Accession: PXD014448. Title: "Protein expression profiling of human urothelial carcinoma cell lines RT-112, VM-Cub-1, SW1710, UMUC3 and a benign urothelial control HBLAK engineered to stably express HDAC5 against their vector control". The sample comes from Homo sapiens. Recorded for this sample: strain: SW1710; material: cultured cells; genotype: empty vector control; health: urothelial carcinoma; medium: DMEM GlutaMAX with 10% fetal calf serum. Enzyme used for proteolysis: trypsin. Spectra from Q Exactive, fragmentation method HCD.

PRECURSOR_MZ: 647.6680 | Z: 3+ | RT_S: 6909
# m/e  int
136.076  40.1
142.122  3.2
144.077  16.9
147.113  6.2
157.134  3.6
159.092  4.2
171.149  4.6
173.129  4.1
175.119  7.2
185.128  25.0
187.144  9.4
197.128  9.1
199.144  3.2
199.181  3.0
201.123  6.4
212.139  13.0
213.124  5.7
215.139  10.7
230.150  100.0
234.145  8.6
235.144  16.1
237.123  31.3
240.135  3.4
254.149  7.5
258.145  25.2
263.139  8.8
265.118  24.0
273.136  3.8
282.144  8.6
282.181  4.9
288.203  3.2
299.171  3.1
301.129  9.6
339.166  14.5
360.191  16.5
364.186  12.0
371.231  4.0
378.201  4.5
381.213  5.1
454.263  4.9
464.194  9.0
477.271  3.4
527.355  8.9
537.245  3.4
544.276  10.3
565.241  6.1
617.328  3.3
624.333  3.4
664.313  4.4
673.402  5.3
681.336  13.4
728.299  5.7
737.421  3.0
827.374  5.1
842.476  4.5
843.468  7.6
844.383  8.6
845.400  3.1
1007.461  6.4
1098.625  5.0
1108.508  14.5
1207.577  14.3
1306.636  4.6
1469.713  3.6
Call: [Carbamidomethyl]-SIITYVVTYYHYFSK, favoured, 70%
Identified fragments:
ion	m/z
a2	230.150
immonium Y	136.076
internal TY-CO	237.123
b2	258.145
internal TY	265.118
internal ITY-H2O	360.191
internal YV-CO	235.144
y8	1108.508
y9	1207.577
y5	681.336
y3-NH3	364.186
internal IT	215.139
y4	544.276
internal YH	301.129
internal IT-CO	187.144
internal IT-H2O	197.128
internal YYH	464.194
internal YV	263.139
y2	234.145
internal VT	201.123
y7	1007.461
y1	147.113
internal TYYH	565.241
y6-NH3	827.374
y3	381.213
b4-H2O	454.263
y10	1306.636
internal VV-CO	171.149
internal ITY	378.201
y5-NH3	664.313
internal VT-CO	173.129
b3	371.231
internal YH-CO	273.136
y11	1469.713
b2-H2O	240.135
internal ITYV	477.271
b5-H2O	617.328
internal VV	199.144